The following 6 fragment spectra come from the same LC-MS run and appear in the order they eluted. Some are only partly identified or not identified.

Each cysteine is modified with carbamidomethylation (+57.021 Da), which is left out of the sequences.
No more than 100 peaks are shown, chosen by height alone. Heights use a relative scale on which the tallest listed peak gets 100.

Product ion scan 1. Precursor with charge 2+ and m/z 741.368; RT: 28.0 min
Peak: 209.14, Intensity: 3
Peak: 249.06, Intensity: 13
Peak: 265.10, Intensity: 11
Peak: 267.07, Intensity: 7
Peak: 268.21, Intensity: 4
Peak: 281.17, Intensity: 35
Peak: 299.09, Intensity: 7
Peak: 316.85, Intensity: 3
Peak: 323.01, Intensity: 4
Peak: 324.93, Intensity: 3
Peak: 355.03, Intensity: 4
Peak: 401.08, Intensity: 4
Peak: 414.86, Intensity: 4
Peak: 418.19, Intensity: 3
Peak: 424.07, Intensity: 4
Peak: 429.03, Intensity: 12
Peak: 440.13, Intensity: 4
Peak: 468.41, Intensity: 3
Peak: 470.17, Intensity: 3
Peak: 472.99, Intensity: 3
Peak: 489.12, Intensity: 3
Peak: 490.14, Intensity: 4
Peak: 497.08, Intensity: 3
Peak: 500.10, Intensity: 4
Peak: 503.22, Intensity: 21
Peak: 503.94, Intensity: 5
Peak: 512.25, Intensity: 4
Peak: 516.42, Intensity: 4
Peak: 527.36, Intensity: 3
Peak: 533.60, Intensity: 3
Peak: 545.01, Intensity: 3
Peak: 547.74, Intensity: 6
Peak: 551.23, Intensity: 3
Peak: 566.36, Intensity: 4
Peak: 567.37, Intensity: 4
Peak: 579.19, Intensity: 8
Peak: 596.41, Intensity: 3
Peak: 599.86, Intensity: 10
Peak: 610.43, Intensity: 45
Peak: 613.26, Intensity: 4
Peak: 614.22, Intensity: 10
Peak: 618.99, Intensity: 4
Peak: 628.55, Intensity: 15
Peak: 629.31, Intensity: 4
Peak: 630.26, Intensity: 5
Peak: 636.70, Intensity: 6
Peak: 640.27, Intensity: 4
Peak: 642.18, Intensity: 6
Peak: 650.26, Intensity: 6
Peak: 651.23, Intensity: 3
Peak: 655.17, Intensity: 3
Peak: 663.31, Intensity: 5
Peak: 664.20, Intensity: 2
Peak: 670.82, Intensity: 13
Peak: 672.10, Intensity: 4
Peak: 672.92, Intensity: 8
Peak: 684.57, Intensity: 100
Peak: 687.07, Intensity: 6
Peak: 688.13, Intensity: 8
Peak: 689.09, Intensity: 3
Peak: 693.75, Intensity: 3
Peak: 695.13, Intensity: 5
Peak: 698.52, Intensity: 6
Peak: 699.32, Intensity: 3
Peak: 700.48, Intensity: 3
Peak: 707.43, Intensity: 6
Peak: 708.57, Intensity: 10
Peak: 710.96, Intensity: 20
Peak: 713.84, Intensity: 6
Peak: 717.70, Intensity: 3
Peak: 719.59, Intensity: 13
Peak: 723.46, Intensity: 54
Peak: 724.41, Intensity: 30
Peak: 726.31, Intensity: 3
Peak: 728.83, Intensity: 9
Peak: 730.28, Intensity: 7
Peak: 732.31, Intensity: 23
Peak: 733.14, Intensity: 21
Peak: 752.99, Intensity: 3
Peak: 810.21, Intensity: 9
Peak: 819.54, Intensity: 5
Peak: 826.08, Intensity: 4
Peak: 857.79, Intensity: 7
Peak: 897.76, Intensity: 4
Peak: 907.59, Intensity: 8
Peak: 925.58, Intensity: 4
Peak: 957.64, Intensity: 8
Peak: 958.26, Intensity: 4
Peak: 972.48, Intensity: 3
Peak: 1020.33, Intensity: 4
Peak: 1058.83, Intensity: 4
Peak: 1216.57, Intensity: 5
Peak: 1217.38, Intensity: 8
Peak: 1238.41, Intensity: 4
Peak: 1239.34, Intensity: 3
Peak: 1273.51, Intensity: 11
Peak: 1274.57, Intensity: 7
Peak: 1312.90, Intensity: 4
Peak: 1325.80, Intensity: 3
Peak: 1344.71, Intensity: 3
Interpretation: HAGGTTFCAPIGHR, fairly confident
Modifications: only the fixed ones | Elemental formula: C63H96N22O18S | Calculated mass: 1480.6994 Da | Order not fixed by the main ion series: H1-A2, P10-R14
Fragment assignments: 209.14 b2, 323.01 b4, 424.07 b5, 497.08 a6, 579.19 y5, 599.86 y11-18^2, 650.26 y6, 651.23 y6 isotope, 672.10 b7, 732.31 precursor-18^2, 810.21 y7, 957.64 y8, 1216.57 y11, 1273.51 y12, 1274.57 y12 isotope

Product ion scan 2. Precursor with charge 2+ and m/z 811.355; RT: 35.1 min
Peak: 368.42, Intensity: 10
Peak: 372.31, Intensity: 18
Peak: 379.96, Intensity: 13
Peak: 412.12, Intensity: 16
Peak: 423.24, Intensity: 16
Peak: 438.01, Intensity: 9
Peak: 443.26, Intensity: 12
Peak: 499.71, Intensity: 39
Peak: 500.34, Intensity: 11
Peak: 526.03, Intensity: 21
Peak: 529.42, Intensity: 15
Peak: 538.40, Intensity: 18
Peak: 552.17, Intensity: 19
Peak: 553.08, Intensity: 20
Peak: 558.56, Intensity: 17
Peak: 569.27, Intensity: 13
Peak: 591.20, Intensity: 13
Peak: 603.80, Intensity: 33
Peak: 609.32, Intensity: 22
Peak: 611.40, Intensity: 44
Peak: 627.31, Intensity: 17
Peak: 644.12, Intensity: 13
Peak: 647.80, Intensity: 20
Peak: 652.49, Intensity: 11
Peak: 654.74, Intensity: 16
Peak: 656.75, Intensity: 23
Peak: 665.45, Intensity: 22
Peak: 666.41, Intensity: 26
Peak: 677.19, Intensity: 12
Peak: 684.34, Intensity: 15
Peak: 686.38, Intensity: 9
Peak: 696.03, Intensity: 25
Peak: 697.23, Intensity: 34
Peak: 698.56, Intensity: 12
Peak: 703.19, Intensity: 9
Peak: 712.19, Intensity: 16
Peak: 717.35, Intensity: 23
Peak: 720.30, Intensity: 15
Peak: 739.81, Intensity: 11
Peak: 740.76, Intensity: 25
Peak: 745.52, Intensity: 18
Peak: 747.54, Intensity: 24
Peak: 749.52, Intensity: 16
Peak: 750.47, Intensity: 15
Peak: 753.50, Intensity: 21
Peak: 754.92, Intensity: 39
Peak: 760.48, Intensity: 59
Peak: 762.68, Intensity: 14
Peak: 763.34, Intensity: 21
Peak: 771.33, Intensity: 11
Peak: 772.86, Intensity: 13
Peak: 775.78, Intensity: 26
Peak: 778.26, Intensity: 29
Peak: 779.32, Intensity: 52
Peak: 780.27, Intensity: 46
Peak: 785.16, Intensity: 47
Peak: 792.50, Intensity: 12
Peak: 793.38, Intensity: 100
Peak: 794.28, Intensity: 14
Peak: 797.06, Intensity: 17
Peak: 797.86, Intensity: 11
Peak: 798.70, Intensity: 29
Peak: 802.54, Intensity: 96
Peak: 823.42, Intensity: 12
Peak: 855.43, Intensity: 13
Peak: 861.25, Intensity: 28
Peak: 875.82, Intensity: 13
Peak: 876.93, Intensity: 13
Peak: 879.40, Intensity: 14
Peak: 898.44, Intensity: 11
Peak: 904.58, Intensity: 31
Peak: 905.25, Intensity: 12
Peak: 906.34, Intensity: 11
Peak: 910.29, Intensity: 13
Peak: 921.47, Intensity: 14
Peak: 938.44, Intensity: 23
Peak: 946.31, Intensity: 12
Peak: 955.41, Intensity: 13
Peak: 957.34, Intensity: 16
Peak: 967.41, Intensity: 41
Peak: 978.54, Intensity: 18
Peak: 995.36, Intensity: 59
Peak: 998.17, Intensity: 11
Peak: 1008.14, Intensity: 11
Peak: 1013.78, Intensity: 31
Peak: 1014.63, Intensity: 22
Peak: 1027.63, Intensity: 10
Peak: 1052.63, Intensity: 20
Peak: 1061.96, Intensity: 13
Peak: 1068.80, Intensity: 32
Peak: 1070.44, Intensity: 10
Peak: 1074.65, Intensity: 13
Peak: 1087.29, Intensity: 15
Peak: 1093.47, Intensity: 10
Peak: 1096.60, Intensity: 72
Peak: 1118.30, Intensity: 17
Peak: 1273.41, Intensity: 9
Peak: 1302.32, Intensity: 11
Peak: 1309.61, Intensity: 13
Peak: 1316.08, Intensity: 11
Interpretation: ASM[Oxidation]GYTGSADIETM[Oxidation]R, confident
Modifications: oxidation on M3 and oxidation on M14 | Elemental formula: C64H104N18O27S2 | Calculated mass: 1620.6760 Da | Order not fixed by the main ion series: A1-Y5, A9-D10, T13-R15
Fragment assignments: 423.24 y3, 526.03 b5, 552.17 y4, 609.32 b6-18, 627.31 b6, 665.45 y5, 684.34 b7, 771.33 b8, 802.54 precursor-18^2, 938.44 y8, 957.34 b10, 995.36 y9, 1070.44 b11, 1096.60 y10

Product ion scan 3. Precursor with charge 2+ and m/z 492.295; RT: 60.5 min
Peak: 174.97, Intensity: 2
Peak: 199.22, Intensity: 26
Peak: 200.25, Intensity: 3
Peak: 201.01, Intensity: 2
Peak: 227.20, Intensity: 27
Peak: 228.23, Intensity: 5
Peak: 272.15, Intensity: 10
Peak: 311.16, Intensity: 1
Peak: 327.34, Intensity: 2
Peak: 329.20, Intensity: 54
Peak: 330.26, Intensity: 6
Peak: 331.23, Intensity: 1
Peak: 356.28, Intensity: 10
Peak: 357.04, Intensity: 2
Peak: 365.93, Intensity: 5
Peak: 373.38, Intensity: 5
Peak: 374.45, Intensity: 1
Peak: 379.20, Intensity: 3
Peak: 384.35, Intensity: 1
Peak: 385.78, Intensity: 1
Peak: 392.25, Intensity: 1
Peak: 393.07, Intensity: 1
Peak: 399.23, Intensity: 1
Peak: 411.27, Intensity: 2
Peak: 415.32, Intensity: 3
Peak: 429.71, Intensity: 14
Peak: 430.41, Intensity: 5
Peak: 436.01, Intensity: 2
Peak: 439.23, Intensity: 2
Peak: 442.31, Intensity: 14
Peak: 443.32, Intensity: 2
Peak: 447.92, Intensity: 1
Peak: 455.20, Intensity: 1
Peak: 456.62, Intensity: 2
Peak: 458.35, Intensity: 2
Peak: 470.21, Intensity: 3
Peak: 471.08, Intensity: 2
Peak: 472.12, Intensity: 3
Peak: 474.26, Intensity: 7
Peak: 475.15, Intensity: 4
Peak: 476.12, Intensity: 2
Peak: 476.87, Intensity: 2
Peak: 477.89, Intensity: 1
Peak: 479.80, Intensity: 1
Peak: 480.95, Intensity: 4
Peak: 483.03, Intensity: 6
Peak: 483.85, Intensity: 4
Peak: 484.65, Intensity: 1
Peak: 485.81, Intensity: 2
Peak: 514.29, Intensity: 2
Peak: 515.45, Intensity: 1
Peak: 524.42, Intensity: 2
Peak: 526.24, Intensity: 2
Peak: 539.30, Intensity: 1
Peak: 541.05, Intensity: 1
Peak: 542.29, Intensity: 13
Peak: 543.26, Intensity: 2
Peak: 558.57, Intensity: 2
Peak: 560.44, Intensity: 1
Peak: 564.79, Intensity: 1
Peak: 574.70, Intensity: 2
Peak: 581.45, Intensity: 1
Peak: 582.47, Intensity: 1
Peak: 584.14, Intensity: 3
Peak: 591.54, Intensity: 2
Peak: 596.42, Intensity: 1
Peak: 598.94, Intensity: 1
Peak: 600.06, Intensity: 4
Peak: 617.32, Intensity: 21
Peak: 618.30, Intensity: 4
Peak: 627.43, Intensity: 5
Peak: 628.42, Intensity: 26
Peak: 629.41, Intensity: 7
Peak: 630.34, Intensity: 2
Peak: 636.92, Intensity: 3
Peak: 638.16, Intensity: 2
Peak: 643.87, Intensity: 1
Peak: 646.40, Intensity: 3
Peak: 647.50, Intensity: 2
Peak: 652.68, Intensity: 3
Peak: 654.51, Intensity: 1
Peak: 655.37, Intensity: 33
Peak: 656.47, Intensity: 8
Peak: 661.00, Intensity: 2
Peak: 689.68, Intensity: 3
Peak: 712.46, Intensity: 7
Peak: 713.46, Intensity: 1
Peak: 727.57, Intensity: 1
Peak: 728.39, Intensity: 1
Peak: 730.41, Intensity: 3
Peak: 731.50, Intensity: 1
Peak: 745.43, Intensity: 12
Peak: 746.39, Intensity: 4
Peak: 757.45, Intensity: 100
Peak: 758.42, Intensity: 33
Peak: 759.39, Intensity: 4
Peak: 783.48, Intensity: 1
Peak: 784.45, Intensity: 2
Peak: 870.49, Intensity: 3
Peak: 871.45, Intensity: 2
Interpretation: LIEWLGPR, confident
Modifications: none | Elemental formula: C47H74N12O11 | Calculated mass: 982.5600 Da | Order not fixed by the main ion series: P7-R8
Fragment assignments: 199.22 a2, 227.20 b2, 272.15 y2, 329.20 y3, 356.28 b3, 379.20 y6^2, 442.31 y4, 443.32 y4 isotope, 514.29 a4, 542.29 b4, 543.26 b4 isotope, 627.43 a5, 628.42 y5, 629.41 y5 isotope, 655.37 b5, 656.47 b5 isotope, 712.46 b6, 713.46 b6 isotope, 757.45 y6, 758.42 y6 isotope, 870.49 y7, 871.45 y7 isotope

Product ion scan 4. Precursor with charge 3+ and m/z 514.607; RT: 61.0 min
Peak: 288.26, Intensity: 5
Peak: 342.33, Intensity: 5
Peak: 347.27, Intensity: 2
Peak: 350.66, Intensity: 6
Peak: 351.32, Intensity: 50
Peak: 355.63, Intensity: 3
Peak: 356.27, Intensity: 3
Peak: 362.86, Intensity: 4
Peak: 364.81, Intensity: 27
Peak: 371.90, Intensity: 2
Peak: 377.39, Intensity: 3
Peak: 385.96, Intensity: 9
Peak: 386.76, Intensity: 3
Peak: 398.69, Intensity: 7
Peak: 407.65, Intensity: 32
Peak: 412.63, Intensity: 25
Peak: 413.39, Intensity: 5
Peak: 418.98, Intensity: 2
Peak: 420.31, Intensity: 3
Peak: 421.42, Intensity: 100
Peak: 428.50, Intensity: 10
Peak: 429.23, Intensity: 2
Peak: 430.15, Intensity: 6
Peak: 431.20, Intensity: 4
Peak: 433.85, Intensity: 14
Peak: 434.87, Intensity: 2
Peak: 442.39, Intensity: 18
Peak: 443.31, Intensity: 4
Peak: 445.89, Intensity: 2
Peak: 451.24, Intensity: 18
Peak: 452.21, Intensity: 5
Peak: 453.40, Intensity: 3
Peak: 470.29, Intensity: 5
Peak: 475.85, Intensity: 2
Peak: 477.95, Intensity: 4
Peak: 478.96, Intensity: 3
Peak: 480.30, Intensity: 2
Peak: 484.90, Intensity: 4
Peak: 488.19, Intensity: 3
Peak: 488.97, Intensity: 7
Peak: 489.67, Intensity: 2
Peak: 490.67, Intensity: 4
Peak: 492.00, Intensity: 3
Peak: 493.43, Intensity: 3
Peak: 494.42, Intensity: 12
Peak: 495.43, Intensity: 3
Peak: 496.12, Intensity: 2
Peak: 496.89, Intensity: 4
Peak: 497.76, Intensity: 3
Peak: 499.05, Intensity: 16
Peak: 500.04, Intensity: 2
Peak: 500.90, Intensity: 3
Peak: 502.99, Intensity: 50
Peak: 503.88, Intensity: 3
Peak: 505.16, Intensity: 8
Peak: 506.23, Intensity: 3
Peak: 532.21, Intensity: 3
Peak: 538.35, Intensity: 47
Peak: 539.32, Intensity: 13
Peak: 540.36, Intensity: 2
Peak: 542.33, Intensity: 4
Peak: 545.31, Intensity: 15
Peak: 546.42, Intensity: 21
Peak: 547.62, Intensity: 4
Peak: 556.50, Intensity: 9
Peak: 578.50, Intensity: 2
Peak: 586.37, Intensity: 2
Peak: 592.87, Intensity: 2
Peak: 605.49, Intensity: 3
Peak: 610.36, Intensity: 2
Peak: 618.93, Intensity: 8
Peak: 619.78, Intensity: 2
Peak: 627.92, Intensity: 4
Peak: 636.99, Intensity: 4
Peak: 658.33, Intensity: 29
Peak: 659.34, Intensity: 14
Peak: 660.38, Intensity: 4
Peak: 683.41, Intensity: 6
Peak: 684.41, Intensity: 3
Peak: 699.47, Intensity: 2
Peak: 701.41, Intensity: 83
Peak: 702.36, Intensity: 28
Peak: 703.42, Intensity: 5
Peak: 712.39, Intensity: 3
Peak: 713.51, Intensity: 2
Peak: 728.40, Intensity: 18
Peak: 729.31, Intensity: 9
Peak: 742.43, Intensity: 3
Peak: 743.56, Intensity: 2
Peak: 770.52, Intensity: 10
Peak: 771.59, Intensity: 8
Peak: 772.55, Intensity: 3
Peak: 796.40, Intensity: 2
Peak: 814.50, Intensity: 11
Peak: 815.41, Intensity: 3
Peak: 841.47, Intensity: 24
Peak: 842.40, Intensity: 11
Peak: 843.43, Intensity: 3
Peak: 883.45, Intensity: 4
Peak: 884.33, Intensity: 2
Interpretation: VRGNDWLYSYLR, confident
Modifications: none | Elemental formula: C71H104N20O19 | Calculated mass: 1540.7787 Da | Order not fixed by the main ion series: V1-D5, L11-R12
Fragment assignments: 288.26 y2, 351.32 y5^2, 364.81 b6^2, 407.65 y6^2, 421.42 b7^2, 451.24 y3, 452.21 y3 isotope, 502.99 b8^2, 538.35 y4, 539.32 y4 isotope, 542.33 b5, 546.42 b9^2, 618.93 b10-18^2, 683.41 y5-18, 701.41 y5, 702.36 y5 isotope, 728.40 b6, 729.31 b6 isotope, 814.50 y6, 815.41 y6 isotope, 841.47 b7, 842.40 b7 isotope

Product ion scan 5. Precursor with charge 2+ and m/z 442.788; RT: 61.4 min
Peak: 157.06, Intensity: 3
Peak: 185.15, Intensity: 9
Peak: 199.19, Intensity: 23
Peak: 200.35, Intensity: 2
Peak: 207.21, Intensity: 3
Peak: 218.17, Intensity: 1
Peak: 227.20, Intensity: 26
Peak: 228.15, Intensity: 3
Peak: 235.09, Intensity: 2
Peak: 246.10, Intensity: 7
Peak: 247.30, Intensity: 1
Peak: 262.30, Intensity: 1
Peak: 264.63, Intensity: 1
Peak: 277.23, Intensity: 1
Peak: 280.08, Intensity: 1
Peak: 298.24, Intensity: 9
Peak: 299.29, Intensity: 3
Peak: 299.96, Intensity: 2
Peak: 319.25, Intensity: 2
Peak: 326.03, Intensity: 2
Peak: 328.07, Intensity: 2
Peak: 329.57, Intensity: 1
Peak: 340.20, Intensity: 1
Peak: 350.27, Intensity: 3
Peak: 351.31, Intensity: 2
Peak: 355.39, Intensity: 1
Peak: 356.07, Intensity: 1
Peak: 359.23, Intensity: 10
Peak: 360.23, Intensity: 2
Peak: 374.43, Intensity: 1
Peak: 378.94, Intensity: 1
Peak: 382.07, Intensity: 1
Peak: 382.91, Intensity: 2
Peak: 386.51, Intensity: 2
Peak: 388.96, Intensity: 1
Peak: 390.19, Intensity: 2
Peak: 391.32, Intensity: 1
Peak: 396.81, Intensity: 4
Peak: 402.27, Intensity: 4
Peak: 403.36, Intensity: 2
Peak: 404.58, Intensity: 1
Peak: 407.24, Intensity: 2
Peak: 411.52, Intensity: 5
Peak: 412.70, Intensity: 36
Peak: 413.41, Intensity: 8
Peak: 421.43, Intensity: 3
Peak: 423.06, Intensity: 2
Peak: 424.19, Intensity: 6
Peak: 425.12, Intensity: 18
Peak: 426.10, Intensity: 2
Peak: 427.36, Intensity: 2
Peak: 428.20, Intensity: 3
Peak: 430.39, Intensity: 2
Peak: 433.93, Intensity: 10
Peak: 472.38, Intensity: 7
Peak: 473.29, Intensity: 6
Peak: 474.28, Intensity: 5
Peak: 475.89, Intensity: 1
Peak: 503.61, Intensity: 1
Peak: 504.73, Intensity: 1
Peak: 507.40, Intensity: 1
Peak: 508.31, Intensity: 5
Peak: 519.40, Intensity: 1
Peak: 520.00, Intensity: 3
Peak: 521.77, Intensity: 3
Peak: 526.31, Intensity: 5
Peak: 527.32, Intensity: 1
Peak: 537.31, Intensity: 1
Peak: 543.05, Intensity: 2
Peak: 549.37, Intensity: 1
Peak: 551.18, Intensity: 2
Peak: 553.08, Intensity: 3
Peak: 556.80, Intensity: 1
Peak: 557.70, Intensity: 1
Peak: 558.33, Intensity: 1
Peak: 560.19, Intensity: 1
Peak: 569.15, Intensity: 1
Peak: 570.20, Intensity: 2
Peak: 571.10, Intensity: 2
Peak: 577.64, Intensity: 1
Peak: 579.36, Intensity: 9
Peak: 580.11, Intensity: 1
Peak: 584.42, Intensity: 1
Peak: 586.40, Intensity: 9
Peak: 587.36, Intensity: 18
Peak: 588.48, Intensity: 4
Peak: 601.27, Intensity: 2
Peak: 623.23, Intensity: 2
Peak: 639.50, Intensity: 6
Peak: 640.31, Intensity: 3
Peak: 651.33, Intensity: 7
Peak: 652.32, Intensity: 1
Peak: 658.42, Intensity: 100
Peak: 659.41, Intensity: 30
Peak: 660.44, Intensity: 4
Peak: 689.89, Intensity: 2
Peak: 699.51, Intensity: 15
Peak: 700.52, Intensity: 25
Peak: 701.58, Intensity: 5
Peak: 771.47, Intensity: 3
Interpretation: LLADLLAR, fairly confident
Modifications: none | Elemental formula: C40H73N11O11 | Calculated mass: 883.5491 Da | Order not fixed by the main ion series: A7-R8
Fragment assignments: 199.19 a2, 227.20 b2, 246.10 y2, 298.24 b3, 359.23 y3, 360.23 y3 isotope, 433.93 precursor-18^2, 472.38 y4, 508.31 b5-18, 526.31 b5, 527.32 b5 isotope, 587.36 y5, 588.48 y5 isotope, 639.50 b6, 658.42 y6, 659.41 y6 isotope, 771.47 y7

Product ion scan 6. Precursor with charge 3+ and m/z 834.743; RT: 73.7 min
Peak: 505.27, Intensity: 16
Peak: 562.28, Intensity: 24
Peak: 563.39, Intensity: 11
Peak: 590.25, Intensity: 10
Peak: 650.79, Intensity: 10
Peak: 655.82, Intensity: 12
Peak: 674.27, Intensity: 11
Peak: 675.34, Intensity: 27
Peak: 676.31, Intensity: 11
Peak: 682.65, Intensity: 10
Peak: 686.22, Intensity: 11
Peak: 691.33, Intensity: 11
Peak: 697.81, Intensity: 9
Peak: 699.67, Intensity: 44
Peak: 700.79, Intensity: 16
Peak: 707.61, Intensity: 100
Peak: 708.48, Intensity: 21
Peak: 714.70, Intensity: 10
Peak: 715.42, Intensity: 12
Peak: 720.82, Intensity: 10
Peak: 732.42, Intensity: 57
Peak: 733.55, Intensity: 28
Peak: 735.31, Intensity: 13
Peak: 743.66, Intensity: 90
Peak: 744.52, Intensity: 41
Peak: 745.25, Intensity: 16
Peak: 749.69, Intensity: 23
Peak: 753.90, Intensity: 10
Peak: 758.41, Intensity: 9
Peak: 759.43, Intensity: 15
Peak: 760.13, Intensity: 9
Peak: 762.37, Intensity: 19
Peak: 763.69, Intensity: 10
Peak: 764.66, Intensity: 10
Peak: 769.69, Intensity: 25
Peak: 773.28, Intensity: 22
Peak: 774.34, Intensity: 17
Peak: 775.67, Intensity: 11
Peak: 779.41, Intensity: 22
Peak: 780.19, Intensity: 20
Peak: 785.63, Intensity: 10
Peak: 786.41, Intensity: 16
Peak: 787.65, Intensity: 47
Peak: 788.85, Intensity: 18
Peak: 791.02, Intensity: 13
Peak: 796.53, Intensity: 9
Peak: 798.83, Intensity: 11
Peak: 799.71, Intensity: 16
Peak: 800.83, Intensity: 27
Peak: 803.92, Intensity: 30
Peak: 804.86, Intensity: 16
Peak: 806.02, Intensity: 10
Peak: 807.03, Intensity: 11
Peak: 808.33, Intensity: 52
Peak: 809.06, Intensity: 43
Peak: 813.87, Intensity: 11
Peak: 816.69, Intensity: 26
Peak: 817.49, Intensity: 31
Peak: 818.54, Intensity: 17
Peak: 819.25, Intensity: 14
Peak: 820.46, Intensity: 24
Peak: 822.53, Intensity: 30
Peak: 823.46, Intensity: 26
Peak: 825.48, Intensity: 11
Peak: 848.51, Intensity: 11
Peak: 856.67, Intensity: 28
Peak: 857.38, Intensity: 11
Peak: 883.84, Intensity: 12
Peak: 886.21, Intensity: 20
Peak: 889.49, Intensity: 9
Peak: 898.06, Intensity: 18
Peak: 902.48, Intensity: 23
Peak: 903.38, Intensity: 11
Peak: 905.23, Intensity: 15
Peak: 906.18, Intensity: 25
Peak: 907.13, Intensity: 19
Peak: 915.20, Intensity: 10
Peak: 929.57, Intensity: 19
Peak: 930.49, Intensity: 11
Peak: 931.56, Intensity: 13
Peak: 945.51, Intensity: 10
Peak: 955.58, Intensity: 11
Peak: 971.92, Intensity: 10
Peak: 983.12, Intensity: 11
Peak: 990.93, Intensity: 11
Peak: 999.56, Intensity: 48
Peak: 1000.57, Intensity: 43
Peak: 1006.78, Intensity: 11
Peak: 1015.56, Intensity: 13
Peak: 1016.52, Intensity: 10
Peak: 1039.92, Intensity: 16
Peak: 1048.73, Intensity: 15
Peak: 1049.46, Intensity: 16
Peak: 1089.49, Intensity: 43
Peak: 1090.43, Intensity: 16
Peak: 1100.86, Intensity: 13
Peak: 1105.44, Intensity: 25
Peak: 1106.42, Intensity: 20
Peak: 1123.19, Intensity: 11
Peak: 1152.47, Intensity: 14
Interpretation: TVPEM[Oxidation]GAGWCPPGMLGIGIGGTAEK, tentative; else TVPEMGAGWCPPGM[Oxidation]LGIGIGGTAEK, tentative
The fragments leave the site open.
Fragment assignments (first sequence): 505.27 y5, 562.28 y6, 563.39 y6 isotope, 675.34 y7, 676.31 y7 isotope, 699.67 y15^2, 732.42 y8, 733.55 y8 isotope, 759.43 b8, 779.41 y16^2, 902.48 y10, 903.38 y10 isotope, 945.51 b9, 999.56 b20^2, 1015.56 y11, 1016.52 y11 isotope, 1105.44 b10, 1106.42 b10 isotope

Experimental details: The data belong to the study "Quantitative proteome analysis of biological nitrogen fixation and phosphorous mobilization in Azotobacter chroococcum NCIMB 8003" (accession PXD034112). Label-free quantitative proteomics of the free-living diazotroph Azotobacter chroococcum grown under nitrogen-fixing (diazotrophic) and/or phosphorus-mobilizing conditions. Cells were sampled at matched growth and consumption rates to compare proteome changes between conditions. The dataset was later reanalysed to test how statistical methods affect functional enrichment. Experimental condition: organism: Azotobacter chroococcum; strain: NCIMB 8003; material: cells. Digestion protease: trypsin. Fragmentation by CID; spectra measured on Orbitrap Fusion. MS2 resolution: low (0.5 m/z tolerance).